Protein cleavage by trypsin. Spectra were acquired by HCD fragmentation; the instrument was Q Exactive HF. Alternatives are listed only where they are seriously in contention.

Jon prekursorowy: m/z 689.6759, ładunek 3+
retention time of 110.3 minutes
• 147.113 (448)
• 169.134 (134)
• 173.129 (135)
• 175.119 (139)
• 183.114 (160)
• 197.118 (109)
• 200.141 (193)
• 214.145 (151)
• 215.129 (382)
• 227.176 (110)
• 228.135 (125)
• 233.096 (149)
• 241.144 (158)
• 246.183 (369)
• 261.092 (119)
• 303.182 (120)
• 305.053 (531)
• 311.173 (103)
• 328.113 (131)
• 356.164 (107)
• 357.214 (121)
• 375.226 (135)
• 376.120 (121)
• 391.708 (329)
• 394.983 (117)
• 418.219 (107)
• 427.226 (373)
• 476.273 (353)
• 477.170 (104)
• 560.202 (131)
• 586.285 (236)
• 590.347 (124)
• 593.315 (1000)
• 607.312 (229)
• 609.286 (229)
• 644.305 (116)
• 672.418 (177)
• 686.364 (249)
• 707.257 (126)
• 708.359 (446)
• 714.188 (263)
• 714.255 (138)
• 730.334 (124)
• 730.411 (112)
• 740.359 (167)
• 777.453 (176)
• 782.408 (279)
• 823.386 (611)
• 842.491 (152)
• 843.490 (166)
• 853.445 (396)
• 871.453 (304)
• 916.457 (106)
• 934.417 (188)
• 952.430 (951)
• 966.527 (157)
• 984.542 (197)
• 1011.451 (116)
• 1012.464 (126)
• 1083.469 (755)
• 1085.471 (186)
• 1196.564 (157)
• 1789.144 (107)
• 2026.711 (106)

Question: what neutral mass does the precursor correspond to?
A neutral mass of 2066.006 Da follows from (m/z − 1.00728) × 3.

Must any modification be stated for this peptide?
None to report.

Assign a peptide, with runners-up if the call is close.
QVTQELTALMEDTMTEVK
Confidence in the match: 0.99
Other possibilities: none in contention

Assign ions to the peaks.
y8	952.430
y9	1083.469
y7	823.386
y1	147.113
y6	708.359
b8-H2O	853.445
y2	246.183
y4	476.273
b8	871.453
b7-H2O	782.408
b5	586.285
y5	607.312
b9	984.542
a2	200.141
y8-H2O	934.417
y10	1196.564
b9-H2O	966.527
int TM	233.096
y3	375.226
b2	228.135
y3-H2O	357.214
int MED	376.120
int ME	261.092
b3-H2O	311.173

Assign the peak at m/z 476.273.
That peak, m/z 476.273, is y4: the last 4 residues (TEVK), charge 1+.